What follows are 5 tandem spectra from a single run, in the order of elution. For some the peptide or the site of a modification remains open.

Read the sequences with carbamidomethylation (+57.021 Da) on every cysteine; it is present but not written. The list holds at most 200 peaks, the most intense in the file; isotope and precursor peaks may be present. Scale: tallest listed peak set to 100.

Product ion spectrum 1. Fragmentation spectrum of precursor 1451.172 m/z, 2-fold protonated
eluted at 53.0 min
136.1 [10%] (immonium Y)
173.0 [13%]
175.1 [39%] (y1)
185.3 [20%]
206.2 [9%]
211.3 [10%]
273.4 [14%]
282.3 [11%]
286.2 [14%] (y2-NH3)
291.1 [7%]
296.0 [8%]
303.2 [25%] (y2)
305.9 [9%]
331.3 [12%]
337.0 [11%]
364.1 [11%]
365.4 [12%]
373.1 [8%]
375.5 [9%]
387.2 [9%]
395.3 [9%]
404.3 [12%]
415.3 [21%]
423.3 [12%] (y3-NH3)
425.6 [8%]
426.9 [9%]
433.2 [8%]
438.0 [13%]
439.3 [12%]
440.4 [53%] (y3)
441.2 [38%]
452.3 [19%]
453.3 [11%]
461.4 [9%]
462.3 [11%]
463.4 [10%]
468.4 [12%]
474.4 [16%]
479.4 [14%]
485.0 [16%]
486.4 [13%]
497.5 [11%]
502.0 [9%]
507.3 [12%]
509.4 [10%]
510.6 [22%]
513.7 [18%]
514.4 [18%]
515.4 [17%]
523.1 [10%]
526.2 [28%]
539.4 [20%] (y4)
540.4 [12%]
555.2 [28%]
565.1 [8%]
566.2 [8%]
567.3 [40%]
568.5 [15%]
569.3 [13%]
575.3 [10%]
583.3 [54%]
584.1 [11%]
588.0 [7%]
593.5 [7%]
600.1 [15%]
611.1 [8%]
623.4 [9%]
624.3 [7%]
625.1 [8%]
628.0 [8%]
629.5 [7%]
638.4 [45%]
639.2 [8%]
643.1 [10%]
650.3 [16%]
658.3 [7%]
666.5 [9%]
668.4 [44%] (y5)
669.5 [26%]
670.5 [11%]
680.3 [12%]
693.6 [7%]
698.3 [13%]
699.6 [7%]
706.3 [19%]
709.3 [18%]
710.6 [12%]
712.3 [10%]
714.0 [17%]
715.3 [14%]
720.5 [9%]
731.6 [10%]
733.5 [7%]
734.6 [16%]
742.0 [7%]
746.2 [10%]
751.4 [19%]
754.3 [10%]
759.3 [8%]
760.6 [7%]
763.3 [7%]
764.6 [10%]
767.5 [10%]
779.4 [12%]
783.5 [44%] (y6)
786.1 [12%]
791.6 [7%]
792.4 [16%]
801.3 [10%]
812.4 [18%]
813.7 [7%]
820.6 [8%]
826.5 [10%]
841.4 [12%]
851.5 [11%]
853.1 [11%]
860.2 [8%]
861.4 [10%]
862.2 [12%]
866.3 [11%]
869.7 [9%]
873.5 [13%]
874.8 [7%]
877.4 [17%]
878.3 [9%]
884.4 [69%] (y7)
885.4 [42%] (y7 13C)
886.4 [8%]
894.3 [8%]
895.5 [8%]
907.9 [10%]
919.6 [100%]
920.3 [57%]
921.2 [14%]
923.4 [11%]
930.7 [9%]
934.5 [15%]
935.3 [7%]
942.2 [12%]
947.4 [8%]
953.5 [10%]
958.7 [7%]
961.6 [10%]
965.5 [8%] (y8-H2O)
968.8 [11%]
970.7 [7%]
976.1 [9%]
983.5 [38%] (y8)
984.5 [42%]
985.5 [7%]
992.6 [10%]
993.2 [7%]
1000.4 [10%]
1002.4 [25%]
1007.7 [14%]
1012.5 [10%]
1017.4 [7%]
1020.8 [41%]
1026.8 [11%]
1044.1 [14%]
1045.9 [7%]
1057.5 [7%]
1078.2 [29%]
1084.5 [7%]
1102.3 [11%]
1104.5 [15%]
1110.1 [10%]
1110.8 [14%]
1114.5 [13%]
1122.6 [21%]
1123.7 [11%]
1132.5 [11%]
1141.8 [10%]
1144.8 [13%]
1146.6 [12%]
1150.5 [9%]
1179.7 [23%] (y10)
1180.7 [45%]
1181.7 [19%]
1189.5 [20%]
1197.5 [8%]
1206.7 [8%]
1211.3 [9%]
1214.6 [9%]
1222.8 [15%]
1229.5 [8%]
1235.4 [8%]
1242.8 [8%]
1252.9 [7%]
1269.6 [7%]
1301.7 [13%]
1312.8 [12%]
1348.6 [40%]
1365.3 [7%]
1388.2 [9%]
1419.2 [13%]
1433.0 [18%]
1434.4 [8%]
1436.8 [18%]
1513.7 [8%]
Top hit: VGDADTGPNTGGMGAYSPAPVVTDEVHQR as its M+3 isotope, 0.90

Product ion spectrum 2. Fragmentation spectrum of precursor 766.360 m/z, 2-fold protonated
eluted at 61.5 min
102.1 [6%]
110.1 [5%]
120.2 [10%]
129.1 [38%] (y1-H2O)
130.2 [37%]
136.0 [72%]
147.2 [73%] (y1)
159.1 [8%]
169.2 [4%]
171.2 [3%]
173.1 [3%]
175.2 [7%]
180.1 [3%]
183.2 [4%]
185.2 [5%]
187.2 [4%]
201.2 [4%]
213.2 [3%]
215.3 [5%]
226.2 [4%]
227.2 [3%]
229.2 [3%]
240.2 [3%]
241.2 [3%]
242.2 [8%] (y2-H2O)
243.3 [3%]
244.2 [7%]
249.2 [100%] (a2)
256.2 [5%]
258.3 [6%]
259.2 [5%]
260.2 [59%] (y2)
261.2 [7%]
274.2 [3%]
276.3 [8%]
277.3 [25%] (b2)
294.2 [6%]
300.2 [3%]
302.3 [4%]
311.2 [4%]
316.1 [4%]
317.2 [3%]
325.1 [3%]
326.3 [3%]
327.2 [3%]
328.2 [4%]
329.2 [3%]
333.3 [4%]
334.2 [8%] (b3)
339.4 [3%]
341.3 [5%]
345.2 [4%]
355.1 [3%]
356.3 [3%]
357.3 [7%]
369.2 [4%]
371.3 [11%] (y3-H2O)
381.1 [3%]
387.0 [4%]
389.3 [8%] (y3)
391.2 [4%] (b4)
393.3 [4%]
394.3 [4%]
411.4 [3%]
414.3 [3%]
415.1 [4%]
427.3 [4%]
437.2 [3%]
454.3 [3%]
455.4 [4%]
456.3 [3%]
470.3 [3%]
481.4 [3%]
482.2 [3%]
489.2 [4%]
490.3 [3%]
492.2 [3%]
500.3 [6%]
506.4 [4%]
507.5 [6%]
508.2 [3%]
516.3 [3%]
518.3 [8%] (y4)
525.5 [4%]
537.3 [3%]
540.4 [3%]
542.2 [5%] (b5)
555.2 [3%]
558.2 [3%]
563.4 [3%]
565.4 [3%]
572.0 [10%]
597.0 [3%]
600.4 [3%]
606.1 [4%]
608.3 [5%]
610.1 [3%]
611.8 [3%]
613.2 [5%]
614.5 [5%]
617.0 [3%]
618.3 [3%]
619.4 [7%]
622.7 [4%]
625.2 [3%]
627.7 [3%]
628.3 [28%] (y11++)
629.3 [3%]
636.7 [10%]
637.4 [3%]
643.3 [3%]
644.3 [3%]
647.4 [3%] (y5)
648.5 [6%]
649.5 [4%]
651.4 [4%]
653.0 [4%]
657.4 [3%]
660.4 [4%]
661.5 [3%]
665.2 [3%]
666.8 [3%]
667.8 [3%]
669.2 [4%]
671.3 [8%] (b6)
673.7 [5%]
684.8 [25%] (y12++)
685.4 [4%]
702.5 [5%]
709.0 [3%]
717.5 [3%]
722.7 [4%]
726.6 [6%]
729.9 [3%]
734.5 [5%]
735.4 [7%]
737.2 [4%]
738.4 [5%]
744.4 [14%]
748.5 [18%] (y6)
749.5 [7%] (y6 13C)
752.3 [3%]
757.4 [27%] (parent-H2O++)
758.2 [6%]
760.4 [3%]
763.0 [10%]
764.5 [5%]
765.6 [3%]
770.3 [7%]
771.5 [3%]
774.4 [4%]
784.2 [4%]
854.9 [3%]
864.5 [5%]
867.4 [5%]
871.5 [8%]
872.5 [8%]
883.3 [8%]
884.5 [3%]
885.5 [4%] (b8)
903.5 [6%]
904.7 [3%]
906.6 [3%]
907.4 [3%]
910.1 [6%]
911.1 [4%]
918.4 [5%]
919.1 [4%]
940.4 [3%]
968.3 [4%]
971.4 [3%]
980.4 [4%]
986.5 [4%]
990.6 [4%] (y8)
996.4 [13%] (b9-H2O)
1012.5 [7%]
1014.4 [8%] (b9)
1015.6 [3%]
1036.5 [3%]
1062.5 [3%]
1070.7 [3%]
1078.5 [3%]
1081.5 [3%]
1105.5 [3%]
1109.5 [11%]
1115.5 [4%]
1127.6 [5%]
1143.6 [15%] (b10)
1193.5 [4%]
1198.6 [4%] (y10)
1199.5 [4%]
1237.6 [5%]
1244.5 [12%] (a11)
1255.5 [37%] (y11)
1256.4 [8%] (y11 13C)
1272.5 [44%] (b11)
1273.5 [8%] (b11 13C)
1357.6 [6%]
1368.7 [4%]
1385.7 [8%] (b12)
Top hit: YLGGEELTEEEIK and a sodium ion in place of a proton (+21.982 Da), position not fixed by the fragments, 0.90

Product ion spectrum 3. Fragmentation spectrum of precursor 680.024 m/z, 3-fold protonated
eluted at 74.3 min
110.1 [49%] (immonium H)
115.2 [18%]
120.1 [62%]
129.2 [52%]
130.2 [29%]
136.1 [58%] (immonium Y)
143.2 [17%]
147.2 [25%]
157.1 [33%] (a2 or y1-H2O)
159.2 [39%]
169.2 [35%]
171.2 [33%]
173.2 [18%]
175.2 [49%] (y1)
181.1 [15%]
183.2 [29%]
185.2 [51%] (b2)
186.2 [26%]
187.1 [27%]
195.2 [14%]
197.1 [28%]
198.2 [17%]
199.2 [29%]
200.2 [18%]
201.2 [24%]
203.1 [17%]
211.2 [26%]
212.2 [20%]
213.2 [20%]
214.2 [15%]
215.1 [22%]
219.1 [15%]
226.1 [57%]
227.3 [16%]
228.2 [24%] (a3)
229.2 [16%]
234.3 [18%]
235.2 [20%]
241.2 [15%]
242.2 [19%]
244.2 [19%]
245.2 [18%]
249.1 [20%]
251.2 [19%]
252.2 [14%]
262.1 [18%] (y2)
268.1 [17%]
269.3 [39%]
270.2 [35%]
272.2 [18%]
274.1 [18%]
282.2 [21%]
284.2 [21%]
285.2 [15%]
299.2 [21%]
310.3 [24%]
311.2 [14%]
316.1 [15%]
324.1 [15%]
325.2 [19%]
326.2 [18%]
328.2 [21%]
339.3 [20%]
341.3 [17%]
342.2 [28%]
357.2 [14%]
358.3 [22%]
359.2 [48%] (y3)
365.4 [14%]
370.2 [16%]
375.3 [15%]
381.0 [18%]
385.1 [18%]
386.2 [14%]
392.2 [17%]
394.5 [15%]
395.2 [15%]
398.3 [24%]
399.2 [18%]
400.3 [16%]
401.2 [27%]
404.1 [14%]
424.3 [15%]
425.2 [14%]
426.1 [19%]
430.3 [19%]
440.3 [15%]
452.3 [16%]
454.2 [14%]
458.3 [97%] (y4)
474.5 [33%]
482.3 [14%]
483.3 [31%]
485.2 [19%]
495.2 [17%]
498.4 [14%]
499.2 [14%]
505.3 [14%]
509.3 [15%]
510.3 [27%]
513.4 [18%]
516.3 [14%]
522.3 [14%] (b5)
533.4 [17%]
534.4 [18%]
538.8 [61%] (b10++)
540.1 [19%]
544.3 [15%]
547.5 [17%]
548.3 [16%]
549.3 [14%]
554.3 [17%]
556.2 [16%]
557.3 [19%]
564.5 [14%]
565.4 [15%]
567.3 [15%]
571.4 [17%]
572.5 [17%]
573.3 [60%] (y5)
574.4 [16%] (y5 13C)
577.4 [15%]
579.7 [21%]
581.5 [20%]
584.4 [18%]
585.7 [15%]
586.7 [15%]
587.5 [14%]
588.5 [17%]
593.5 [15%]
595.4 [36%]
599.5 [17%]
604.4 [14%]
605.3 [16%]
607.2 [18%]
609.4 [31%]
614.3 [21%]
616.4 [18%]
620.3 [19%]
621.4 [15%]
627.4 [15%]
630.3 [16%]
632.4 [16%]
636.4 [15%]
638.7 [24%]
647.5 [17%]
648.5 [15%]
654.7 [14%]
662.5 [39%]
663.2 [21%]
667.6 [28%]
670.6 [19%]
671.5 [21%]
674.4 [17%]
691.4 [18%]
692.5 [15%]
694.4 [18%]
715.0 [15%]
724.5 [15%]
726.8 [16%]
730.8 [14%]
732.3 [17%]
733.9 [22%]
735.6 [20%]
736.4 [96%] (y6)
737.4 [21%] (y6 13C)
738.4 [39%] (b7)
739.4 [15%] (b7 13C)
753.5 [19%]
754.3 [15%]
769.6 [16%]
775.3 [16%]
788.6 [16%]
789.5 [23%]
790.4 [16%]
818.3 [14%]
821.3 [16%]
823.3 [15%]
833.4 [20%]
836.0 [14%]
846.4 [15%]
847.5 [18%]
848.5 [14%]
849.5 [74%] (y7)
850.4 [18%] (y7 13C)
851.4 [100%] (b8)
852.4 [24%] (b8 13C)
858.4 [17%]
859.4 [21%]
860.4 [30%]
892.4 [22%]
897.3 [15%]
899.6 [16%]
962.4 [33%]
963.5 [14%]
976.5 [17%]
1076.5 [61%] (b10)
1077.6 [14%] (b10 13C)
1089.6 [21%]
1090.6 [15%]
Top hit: AIAEHTDLPQILYN(+0.98)VPSR, 0.99

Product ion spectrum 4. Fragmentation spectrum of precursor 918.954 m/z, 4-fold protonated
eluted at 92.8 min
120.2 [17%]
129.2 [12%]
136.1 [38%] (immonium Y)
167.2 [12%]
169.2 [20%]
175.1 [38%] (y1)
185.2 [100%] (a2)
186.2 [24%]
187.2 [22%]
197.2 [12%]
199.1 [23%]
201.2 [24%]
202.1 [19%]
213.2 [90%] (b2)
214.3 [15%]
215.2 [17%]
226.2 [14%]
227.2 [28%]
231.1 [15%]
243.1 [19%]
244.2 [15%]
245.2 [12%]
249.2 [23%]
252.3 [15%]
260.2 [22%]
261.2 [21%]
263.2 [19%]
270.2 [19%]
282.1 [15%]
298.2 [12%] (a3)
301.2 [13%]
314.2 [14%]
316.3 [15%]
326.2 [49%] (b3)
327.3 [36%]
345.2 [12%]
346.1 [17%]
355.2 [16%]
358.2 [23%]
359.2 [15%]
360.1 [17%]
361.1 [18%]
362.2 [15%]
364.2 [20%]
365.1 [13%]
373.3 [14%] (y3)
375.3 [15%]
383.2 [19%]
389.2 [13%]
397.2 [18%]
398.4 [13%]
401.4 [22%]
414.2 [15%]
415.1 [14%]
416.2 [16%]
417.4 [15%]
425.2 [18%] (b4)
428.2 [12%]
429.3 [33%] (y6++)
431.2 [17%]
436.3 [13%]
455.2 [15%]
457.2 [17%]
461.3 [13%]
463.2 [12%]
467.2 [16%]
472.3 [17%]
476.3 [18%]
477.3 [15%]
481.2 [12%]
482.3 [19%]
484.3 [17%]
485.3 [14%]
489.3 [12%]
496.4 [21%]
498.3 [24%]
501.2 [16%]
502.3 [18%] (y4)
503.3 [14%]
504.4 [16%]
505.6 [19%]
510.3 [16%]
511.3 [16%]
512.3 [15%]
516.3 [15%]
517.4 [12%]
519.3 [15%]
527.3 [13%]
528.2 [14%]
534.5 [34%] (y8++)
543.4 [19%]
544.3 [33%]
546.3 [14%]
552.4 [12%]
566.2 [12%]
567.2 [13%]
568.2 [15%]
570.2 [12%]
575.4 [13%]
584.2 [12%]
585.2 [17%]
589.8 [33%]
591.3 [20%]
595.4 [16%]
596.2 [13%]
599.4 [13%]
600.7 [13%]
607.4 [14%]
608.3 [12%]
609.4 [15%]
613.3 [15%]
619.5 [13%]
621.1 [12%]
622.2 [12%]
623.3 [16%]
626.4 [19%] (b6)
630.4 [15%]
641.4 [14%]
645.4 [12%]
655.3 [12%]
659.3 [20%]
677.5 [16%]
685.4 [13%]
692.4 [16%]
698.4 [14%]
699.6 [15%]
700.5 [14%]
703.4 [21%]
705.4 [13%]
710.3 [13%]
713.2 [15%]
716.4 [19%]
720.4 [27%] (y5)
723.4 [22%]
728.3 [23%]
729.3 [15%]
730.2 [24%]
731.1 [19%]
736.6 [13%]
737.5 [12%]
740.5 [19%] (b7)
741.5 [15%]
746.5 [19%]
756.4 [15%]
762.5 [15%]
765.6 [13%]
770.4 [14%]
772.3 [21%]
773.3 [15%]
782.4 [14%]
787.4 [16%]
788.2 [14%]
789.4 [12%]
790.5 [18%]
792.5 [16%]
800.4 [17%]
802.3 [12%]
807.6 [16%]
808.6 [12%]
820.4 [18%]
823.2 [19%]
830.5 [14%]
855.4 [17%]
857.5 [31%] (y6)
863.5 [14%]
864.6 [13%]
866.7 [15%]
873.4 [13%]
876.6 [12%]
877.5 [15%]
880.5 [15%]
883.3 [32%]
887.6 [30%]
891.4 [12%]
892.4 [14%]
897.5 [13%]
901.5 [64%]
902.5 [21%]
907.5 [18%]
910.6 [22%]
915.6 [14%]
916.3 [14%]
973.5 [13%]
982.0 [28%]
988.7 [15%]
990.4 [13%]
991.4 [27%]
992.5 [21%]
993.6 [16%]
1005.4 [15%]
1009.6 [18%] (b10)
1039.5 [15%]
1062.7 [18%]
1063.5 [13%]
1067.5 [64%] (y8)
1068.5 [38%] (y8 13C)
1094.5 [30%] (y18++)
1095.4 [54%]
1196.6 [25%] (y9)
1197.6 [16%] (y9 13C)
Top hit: VILVNSNPATIM(+15.99)TDPEMADATYIEPIHW(+31.99)EVVR, 0.70; VILVNSNPATIMTDPEM(+15.99)ADATYIEPIHW(+31.99)EVVR, 0.20

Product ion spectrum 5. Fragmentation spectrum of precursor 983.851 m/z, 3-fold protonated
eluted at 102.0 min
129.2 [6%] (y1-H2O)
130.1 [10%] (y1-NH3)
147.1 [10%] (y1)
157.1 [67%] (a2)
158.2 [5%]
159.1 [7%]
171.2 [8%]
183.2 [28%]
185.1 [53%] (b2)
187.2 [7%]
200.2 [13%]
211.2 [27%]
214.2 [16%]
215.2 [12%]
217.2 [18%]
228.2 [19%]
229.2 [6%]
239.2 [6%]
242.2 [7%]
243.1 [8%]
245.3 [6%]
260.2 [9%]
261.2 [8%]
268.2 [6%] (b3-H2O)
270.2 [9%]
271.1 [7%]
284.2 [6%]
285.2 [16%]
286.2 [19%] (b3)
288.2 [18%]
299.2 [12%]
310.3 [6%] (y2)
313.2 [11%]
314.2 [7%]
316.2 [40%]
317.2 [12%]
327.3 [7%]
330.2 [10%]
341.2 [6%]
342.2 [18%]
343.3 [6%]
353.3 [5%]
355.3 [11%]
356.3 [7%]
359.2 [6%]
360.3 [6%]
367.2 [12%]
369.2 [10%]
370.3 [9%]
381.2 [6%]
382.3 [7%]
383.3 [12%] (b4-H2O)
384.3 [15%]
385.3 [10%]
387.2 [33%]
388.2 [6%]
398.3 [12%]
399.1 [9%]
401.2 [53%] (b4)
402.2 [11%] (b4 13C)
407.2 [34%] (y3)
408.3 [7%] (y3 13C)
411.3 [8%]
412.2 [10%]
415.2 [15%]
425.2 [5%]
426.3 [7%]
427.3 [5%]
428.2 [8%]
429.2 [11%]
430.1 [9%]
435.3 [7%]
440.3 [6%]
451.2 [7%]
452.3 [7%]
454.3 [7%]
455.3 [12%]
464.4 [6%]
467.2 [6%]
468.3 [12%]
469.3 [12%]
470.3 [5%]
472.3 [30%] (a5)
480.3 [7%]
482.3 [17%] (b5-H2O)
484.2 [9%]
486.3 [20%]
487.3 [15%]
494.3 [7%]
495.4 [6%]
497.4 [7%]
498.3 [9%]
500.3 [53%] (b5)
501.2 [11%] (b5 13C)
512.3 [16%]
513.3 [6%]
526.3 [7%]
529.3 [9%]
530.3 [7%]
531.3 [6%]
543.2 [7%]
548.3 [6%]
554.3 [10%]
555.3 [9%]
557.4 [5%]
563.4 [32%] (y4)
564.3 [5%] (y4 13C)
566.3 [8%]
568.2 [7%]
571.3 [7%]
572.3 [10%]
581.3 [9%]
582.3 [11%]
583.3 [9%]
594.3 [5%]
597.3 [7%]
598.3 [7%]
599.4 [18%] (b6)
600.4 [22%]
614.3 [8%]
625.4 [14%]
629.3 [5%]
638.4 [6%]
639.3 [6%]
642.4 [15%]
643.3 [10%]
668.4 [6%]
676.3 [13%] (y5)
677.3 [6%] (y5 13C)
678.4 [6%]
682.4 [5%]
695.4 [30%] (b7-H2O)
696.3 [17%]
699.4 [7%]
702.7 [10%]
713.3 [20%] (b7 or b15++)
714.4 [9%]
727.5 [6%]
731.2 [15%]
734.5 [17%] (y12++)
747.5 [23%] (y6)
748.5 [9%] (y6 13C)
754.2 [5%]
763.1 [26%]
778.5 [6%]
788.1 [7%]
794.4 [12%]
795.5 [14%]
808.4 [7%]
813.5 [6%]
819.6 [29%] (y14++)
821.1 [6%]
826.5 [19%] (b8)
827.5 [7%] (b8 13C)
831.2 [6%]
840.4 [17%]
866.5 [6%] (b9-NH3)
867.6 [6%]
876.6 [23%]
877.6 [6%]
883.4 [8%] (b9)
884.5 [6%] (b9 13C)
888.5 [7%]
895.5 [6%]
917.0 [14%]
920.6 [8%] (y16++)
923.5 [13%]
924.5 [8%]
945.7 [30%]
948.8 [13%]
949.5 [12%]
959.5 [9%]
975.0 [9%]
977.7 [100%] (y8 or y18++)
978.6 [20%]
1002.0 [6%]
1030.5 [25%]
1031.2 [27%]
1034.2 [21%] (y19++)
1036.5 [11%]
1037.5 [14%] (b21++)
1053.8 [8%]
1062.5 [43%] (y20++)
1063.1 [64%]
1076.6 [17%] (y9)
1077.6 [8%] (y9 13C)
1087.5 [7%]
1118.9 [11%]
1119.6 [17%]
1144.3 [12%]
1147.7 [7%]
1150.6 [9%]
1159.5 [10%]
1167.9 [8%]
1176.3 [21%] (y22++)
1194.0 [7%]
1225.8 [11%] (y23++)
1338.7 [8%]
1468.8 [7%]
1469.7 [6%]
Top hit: AITDVVNIGIGGSDLGPFM(+15.99)VTEALRPYK, 0.70

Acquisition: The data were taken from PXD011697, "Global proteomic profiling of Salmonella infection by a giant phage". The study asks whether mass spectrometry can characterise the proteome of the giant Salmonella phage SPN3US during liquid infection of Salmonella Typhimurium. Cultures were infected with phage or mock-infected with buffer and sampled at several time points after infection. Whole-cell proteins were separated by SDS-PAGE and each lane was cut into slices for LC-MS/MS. Sample details: organism: Salmonella enterica serovar Typhimurium; material: cells; medium: M9CA medium with glucose. Protease used: trypsin. Acquired on Orbitrap Fusion Lumos. The fragment scans are low resolution (about ±0.5 m/z).